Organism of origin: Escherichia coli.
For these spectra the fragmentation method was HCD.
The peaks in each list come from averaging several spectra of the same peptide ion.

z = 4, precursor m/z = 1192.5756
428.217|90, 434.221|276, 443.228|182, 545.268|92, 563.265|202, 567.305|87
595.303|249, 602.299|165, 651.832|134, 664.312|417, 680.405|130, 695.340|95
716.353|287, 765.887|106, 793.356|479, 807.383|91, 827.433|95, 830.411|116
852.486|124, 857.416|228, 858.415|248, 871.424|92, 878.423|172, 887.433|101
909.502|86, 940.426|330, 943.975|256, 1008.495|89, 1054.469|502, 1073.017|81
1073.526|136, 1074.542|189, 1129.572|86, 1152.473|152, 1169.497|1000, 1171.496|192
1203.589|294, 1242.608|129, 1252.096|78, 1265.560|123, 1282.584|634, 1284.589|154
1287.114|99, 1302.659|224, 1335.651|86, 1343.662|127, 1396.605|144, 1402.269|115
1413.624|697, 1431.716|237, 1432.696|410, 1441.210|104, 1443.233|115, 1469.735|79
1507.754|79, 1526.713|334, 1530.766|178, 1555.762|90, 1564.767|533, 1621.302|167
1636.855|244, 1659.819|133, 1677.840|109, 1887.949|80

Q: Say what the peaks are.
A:
y3 434.221
y4 563.265
y5 664.312
y6 793.356
y7 940.426
y8 1054.469
y9 1169.497
y10 1282.584
y11 1413.624
y12 1526.713
b5 595.303
b7 807.383
b8 878.423
b10 1074.542
b11 1203.589
b11^2+ 602.299
b12 1302.659
b12^2+ 651.832
b13^2+ 716.353
b14 1530.766
b14^2+ 765.887
b15 1659.819
b15^2+ 830.411
b16^2+ 887.433
b17^2+ 943.975
b18^2+ 1008.495
b19^2+ 1073.017
b23^2+ 1287.114
b24^2+ 1343.662
b26^2+ 1443.233
b29^2+ 1564.767
b30^2+ 1621.302
b31^2+ 1677.840
y9-NH3 1152.473
y10-NH3 1265.560
y11-NH3 1396.605
b29-H2O^2+ 1555.762
a5 567.305
b19^2+ 13C 1073.526

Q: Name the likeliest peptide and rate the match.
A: {"ASWLHPDAPVEVEVENLEELDEALKAGADIIMLDNFETEQMR": "99%"}

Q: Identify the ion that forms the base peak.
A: Peak at m/z 1169.497, assigned y9: the last 9 residues (DNFETEQMR), charge 1+.

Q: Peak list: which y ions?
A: y3, y4, y5, y6, y7, y8, y9, y10, y11 and y12.